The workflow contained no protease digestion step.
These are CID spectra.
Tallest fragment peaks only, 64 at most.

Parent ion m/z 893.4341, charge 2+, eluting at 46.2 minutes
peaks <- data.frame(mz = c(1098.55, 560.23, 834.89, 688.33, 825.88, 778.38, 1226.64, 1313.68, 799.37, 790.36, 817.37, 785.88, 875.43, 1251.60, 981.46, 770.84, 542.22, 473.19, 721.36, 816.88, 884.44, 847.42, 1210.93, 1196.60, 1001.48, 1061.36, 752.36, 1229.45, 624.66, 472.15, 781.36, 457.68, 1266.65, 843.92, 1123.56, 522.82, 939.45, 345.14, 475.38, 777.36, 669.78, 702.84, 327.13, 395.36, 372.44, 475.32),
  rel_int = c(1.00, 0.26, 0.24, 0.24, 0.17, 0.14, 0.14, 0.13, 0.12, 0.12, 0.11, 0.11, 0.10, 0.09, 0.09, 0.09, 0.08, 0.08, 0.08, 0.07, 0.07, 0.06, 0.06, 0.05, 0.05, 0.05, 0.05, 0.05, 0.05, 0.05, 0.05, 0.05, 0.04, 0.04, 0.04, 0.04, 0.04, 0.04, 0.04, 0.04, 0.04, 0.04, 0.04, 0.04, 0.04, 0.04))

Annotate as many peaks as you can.
b3-H2O (327.13); b3 (345.14); b4 (473.19); b5-H2O (542.22); b5 (560.23); b6 (688.33); y16++ (721.36); y17++ (785.88); b17-H2O++ (790.36); b17++ (799.37); b18-H2O++ (825.88); b18++ (834.89); y10 (847.42); p-H2O++ (884.44); b9 (939.45); y12 (1001.48); y13 (1098.55); b11 (1123.56); y14 (1226.64); b13 (1251.60); y15 (1313.68)

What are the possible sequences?
SQEQSKPPGPSGASTSAAV [near certain, 99%]